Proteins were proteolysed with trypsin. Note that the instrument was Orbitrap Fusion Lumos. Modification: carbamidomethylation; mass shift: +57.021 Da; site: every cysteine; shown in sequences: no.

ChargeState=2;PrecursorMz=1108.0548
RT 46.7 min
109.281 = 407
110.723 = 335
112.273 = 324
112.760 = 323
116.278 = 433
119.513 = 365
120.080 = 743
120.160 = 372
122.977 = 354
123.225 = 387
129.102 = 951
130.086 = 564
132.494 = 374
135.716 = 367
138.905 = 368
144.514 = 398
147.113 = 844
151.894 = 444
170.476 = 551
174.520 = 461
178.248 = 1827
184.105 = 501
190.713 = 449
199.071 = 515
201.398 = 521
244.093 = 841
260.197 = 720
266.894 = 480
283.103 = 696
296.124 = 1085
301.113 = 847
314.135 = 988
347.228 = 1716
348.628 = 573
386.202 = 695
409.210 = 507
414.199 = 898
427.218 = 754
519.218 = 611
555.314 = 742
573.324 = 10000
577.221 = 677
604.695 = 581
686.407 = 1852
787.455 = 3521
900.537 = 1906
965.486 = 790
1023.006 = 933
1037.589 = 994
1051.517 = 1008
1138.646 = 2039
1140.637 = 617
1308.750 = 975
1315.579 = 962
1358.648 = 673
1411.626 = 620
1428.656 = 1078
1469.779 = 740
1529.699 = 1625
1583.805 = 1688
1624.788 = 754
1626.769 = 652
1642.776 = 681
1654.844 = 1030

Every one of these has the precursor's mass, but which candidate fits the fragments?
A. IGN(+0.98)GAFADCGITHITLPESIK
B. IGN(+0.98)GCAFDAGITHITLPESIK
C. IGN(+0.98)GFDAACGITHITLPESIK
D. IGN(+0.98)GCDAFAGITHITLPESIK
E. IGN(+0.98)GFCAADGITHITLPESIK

IGN(+0.98)GAFADCGITHITLPESIK (A).

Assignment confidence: 98%
Annotation: y1 (147.113); y2 (260.197); y3 (347.228); y5 (573.324); y6 (686.407); y7 (787.455); y8 (900.537); y9 (1037.589); y10 (1138.646); y12 (1308.750); y14 (1583.805); y15 (1654.844); y18^2 (965.486); y19^2 (1023.006); y20^2 (1051.517); b5 (414.199); b13 (1315.579); b14 (1428.656); b15 (1529.699); b16 (1642.776); y1-H2O (129.102); y1-NH3 (130.086); y5-H2O (555.314); b14-NH3 (1411.626); b16-H2O (1624.788); a5 (386.202); int. N(+0.98)GA (244.093); int. PES-H2O (296.124); int. GN(+0.98)GA (301.113); int. PES (314.135); int. LPES (427.218); F immonium (120.080)